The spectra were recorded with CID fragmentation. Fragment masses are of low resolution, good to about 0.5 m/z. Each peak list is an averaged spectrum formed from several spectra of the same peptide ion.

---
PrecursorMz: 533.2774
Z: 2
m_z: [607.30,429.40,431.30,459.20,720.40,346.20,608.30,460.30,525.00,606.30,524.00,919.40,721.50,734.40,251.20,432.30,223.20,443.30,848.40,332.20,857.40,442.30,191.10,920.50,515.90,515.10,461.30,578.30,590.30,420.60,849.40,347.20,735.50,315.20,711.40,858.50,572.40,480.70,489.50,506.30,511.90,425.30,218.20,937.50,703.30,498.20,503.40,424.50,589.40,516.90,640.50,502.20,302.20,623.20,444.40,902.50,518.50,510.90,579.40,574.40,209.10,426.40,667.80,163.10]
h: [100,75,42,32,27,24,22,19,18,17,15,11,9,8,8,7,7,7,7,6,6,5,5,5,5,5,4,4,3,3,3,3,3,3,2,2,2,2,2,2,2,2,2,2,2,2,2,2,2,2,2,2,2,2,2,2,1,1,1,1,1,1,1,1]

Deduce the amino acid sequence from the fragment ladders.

Converting the precursor at m/z 533.2774 (2+) to neutral mass gives 1064.540 Da.

With water plus a proton (19.018) as the starting point, the y ladder from the C-terminus reads:
y(n) 332.20: +313.18 = unidentified residues
y(n) 607.30: +275.10 = a mass that would fit F + K/Q, or K/Q + M(+15.99)
y(n) 720.40: +113.10 = L/I
y(n) 857.40: +137.00 = H
End of the y ladder to MH+: 208.15 = a mass that would fit A + H

Here is the b series, read from the N-terminus and starting from a proton (1.007):
b(n) 346.20: +345.19 = unidentified residues
b(n) 459.20: +113.00 = L/I
b(n) 606.30: +147.10 = F
b(n) 734.40: +128.10 = K/Q
b(n) 848.40: +114.00 = N
b(n) 919.40: +71.00 = A
The gap from the last b ion to the whole peptide (MH+, less water) is 128.14, which corresponds to K/Q

Combined: {208.15}HLF(K/Q)NA(K/Q). These steps give only the mass of each gap. Mass does not tell L from I, so L stands for either.

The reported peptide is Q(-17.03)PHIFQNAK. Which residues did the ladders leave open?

208.15 = Q(-17.03)P (calculated 208.085)
Its calculated mass is 1064.540 Da, and the precursor gives 1064.540.

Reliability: near certain
Matched peaks: [(191.10, "b2-H2O"), (315.20, "y3-NH3"), (332.20, "y3"), (346.20, "b3"), (429.40, "y7^2"), (443.30, "y4-NH3"), (444.40, "y4-NH3 iso1"), (459.20, "b4"), (524.00, "p-H2O^2"), (578.30, "a5"), (590.30, "y5-NH3"), (606.30, "b5"), (607.30, "y5"), (608.30, "y5 iso1"), (720.40, "y6"), (721.50, "y6 iso1"), (734.40, "b6"), (735.50, "b6 iso1"), (848.40, "b7"), (849.40, "b7 iso1"), (857.40, "y7"), (858.50, "y7 iso1"), (919.40, "b8"), (920.50, "b8 iso1")]